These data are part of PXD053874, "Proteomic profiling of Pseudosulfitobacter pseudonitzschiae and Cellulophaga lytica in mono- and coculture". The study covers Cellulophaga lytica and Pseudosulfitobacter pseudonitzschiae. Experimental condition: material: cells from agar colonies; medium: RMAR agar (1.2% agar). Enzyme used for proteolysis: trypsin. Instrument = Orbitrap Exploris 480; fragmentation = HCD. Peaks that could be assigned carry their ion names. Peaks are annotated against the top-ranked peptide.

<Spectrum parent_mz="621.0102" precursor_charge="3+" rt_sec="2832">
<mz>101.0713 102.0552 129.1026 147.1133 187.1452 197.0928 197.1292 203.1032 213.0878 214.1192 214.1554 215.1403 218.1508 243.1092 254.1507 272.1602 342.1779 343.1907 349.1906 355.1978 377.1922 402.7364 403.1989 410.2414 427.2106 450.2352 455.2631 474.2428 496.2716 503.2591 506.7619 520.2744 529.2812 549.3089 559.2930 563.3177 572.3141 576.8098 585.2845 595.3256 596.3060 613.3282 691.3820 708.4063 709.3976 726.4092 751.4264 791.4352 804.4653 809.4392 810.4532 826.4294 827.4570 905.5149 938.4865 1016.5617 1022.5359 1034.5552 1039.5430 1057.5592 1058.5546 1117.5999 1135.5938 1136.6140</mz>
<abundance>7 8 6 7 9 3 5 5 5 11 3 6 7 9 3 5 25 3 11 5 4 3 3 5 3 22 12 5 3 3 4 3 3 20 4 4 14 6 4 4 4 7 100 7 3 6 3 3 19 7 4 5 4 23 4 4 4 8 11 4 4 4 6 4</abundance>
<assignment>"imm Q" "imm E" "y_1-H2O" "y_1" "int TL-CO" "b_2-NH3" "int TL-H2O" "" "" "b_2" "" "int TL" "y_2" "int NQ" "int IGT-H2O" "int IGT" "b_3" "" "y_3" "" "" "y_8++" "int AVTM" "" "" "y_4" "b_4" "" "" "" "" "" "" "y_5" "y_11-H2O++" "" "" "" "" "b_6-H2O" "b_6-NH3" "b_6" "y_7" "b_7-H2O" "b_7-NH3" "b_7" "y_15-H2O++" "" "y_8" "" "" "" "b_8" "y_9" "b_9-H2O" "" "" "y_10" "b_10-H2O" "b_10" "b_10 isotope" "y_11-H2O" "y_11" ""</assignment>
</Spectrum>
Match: VNQIGTLTETIAAVTMAK
Confidence: high, 99%
PTMs: none | Molecular formula: C80H141N21O27S | Mass error: +3.3 ppm | Residues whose order the peaks leave open: V1-N2, G5-T6